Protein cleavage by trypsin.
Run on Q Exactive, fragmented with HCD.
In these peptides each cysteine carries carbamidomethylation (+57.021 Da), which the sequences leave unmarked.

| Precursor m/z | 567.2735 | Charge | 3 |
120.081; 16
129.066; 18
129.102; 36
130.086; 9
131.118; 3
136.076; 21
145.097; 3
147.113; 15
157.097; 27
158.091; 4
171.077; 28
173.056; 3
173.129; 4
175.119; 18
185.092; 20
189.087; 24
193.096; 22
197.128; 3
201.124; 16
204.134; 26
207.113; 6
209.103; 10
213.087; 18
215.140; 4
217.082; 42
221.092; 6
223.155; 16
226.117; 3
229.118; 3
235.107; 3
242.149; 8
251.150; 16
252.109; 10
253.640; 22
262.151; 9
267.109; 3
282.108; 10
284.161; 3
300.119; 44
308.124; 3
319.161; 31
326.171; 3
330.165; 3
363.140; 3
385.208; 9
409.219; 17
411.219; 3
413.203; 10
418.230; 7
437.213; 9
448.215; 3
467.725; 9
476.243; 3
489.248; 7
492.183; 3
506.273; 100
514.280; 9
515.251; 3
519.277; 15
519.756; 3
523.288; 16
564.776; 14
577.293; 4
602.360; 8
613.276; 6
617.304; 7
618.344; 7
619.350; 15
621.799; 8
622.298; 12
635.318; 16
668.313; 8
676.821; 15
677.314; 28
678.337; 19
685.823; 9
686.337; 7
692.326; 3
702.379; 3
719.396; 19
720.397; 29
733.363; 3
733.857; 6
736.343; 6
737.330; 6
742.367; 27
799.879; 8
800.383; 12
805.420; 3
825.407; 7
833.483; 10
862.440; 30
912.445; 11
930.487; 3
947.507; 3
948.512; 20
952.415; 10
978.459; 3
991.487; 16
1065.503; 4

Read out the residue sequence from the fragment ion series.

The neutral mass is 1698.799 Da for the 3+ precursor at m/z 567.2735.

The y series goes from the C-terminus, and its starting value is water plus a proton (19.018):
y1 175.119: +156.101 = R
y2 262.151: +87.032 = S
y3 409.219: +147.068 = F
y4 506.273: +97.054 = P
y5 635.318: +129.045 = E
y7 805.420: +170.102 = a gap consistent with A + V, or G + L/I
y8 862.440: +57.020 = G
y9 991.487: +129.047 = E
Last y -> MH+ (whole peptide): 708.32 = an unread stretch

b series, read from the N-terminus, beginning at a proton (1.007):
b2 217.082: +216.075 = a gap consistent with D + T, or E + S
b3 330.165: +113.083 = L/I
b? 952.415: +622.250 = an unread stretch
b? 1065.503: +113.088 = L/I

From b 330.165, y 991.487 and the neutral mass: 379.16 = an unread stretch
From b 952.415, y 805.420 and the neutral mass: 57.02 = G

What the steps support is <216.075>L<379.16>EGGLEPFSR; they leave the rest open. Leu and Ile weigh the same, so both are written L.

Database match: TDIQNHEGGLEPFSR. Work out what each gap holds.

The gap of 216.075 is TD, calculated 216.075.
The gap of 379.16 is QNH, calculated 379.160.
The peptide's calculated mass is 1698.796 Da.

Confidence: almost certain
Fragment matches: 506.273 (y4), 217.082 (b2), 862.440 (y8), 677.314 (y12-NH3(2+)), 742.367 (y13(2+)), 189.087 (a2), 253.640 (y4(2+)), 175.119 (y1), 409.219 (y3), 635.318 (y5), 120.081 (F immonium), 991.487 (y9), 676.821 (y12-H2O(2+)), 564.776 (y10(2+)), 800.383 (y14(2+)+i), 622.298 (y11(2+)+i), 952.415 (b9), 262.151 (y2), 685.823 (y12(2+)), 621.799 (y11(2+)), 799.879 (y14(2+)), 489.248 (y4-NH3), 617.304 (y5-H2O), 733.857 (y13-NH3(2+)), 613.276 (y11-NH3(2+)), 158.091 (y1-NH3), 1065.503 (b10), 733.363 (y13-H2O(2+)), 330.165 (b3), 805.420 (y7)